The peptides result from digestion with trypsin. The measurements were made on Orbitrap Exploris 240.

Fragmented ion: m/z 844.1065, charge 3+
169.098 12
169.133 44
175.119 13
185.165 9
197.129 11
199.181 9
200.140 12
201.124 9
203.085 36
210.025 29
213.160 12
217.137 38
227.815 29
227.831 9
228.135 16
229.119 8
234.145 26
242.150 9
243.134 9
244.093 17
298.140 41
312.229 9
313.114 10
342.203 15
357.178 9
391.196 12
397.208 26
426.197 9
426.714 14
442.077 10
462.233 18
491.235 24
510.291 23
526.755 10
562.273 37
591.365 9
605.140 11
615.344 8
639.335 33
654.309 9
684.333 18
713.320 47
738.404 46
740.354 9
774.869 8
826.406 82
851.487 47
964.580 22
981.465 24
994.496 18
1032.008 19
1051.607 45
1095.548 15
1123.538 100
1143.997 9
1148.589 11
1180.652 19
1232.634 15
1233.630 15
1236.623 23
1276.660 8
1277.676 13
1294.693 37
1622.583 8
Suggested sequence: AAPDRSDLPAEINESLIVELYSK 99%
Mods: none
Molecular formula: C111H180N28O39
Monoisotopic mass: 2529.2962 Da
Observed mass: 2529.298 Da
Fragment annotation:
int AP	169.10
int IV-CO	185.17
int IN-CO	200.14
int SL	201.12
int IV	213.16
int IN	228.14
int DL	229.12
y2	234.15
int EI	243.13
int NE	244.09
int PAE	298.14
int IVE	342.20
int EIN	357.18
y3	397.21
b9++	462.23
y4	510.29
b11++	562.27
y5	639.34
int PAEINE	654.31
int PDRSDL	684.33
b7	713.32
y6	738.40
b14++	740.35
b15-H2O++	774.87
b8	826.41
y7	851.49
y8	964.58
b10	994.50
y9	1051.61
a11	1095.55
b11	1123.54
y10	1180.65
b12	1236.62
y11	1294.69